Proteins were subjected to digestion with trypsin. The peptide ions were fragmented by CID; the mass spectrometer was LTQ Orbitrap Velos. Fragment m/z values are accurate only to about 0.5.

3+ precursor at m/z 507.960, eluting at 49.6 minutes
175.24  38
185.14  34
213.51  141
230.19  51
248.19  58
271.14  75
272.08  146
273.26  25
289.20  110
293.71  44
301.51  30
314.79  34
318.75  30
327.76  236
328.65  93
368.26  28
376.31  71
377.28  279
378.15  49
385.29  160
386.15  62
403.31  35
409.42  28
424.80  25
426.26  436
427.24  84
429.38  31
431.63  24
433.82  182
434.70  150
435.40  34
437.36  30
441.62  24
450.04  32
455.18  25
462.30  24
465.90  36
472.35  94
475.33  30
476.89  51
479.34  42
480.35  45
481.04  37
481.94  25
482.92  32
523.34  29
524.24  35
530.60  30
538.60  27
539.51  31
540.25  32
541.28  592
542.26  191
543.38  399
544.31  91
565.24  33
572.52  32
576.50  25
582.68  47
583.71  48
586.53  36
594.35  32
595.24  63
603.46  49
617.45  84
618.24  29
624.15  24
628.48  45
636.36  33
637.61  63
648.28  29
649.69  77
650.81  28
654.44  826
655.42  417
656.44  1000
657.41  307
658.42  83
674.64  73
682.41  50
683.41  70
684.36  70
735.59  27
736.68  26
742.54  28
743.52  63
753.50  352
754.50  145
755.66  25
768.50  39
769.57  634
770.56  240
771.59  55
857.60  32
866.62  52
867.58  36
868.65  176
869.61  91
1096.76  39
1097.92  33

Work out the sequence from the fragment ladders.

Since the precursor at m/z 507.960 has charge 3+, its neutral mass is 1520.858 Da.

Here is the y series, read from the C-terminus and starting from water plus a proton (19.018):
y1 175.24: +156.22 = R
y2 289.20: +113.96 = N
y3 426.26: +137.06 = H
y4 541.28: +115.02 = D
y5 654.44: +113.16 = L/I
y6 753.50: +99.06 = V
y7 866.62: +113.12 = L/I
Final y -> MH+: 655.25 = a gap (residues unknown)

b fragments, read from the N-terminus, starting with one proton (1.007):
b2 429.38: +428.37 = perhaps A + Q, after taking off the terminal +229.16 (order unknown)
b 543.38: +114.00 = a mass that would fit N, or G + G
b 656.44: +113.06 = L/I
b 769.57: +113.13 = L/I
b 868.65: +99.08 = V
b 1096.76: +228.11 = perhaps D + L/I, or E + V, or M + P, or N + N (order unknown)
MH+ minus water minus the last b ion: 407.09 = a gap (residues unknown)

Partial sequence: [428.37][114.00]LLVLDHNR. Leu and Ile weigh the same, so both are written L.

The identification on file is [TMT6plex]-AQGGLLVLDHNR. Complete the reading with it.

- [TMT6plex]-AQ: calculated 428.259, observed 428.37
- GG: calculated 114.043, observed 114.00
Whole peptide: calculated 1520.863 Da, measured 1520.858.

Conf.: 0.99
Explained peaks: 175.24 = y1, 289.20 = y2, 426.26 = y3, 541.28 = y4, 654.44 = y5, 327.76 = y5^2+, 753.50 = y6, 377.28 = y6^2+, 866.62 = y7, 433.82 = y7^2+, 429.38 = b2, 543.38 = b4, 656.44 = b5, 769.57 = b6, 385.29 = b6^2+, 868.65 = b7, 1096.76 = b9, 617.45 = b10^2+, 523.34 = y4-H2O, 524.24 = y4-NH3, 636.36 = y5-H2O, 427.24 = y3 isotope, 542.26 = y4 isotope, 544.31 = b4 isotope, 655.42 = y5 isotope, 657.41 = b5 isotope, 754.50 = y6 isotope, 770.56 = b6 isotope, 867.58 = y7 isotope, 869.61 = b7 isotope, 1097.92 = b9 isotope